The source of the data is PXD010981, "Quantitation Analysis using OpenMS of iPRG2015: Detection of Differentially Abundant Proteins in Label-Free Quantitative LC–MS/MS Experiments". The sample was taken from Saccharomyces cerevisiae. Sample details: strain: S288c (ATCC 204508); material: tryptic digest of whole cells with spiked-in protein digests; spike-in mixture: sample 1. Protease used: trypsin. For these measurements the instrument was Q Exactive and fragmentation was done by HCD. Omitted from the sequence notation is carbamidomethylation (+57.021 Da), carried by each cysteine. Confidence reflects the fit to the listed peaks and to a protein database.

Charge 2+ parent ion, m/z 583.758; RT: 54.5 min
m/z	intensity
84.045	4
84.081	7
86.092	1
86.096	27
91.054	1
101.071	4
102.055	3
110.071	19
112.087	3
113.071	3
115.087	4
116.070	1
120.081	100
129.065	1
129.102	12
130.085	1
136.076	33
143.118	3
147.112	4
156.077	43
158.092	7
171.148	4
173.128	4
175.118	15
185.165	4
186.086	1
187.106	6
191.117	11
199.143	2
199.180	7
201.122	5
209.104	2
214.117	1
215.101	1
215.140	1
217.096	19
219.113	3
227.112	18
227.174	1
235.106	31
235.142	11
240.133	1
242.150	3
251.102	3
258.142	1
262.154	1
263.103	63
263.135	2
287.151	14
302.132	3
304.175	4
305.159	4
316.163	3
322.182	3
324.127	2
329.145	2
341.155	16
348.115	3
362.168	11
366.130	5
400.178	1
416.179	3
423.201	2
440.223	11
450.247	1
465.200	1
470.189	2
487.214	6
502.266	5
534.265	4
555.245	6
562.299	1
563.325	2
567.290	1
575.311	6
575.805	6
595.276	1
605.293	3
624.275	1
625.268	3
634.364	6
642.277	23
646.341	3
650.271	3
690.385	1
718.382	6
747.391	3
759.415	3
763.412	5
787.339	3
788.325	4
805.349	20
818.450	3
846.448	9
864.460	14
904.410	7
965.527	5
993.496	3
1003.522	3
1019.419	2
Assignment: FDVYSDVNAH [firm, 99%]
Modified residues: none
Monoisotopic mass: 1165.5040 Da
Backbone bonds with an ion: 9 of 9
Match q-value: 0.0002
Protein's organism: Saccharomyces cerevisiae
Measured neutral mass: 1165.501 Da
Order not fixed by the main ion series: none
Fragment annotation: immonium H 110.071, immonium F 120.081, immonium Y 136.076, y1 156.077, int(NA-CO) 158.092, int(NA) 186.086, int(DV-CO) 187.106, y2-H2O 209.104, int(VN) 214.117, int(DV) 215.101, y2 227.112, a2 235.106, int(VY-CO) 235.142, int(YS) 251.102, b2 263.103, int(VY) 263.135, int(SDV) 302.132, y3-NH3 324.127, int(DVN) 329.145, y3 341.155, int(YSD-H2O) 348.115, b3 362.168, int(YSD) 366.130, int(DVNA) 400.178, y4-NH3 423.201, y4 440.223, y5 555.245, y6-H2O 624.275, y6 642.277, y7-H2O 787.339, y7-NH3 788.325, y7 805.349, y8 904.410, y9 1019.419